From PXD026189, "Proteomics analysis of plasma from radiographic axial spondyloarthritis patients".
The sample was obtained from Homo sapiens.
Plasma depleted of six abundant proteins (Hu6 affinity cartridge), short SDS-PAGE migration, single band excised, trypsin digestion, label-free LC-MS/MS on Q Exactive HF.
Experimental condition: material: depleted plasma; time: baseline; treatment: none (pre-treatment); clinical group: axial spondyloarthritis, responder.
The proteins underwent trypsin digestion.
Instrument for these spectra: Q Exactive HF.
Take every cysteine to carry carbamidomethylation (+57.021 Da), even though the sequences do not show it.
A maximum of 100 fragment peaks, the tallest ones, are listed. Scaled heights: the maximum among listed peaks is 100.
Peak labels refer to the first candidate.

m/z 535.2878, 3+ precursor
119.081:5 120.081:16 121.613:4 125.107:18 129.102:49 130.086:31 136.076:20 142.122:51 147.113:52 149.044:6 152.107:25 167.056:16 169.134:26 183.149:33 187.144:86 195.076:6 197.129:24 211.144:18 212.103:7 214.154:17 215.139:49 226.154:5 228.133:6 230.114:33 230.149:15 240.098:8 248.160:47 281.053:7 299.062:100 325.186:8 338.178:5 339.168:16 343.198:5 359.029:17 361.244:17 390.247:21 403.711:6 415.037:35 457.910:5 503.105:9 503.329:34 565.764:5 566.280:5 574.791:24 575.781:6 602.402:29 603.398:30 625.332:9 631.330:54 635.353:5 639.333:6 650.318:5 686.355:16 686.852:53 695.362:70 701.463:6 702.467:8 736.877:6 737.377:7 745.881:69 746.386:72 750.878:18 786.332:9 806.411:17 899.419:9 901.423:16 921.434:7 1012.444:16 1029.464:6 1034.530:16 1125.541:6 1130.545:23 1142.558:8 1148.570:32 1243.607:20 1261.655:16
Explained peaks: 147.113: y1 +K | 248.160: y2 +T | 361.244: y3 +L | 650.318: y5 +CE | 806.411: y6 +R | 403.711: y6^2 | 921.434: y7 +D | 1034.530: y8 +L | 1148.570: y9 +N | 574.791: y9^2 | 1261.655: y10 +L | 631.330: y10^2 | 695.362: y11^2 +Q | 745.881: y12^2 +T | 215.139: b2 +LT | 343.198: b3 +Q | 1243.607: b10 | 129.102: y1-H2O | 130.086: y1-NH3 | 230.149: y2-H2O | 566.280: y9-NH3^2 | 686.355: y11-H2O^2 | 686.852: y11-NH3^2 | 736.877: y12-H2O^2 | 737.377: y12-NH3^2 | 197.129: b2-H2O | 325.186: b3-H2O | 187.144: a2 | 212.103: internal TQ-H2O | 228.133: internal LN | 230.114: internal TQ | 746.386: y12^2 isotope
Proposed peptides:
- LTQLNLDRCELTK 99%
Elemental formula: C67H118N20O23S
Calculated mass: 1602.8399 Da
Backbone bonds with an ion: 11 of 12
Measured neutral mass: 1602.842 Da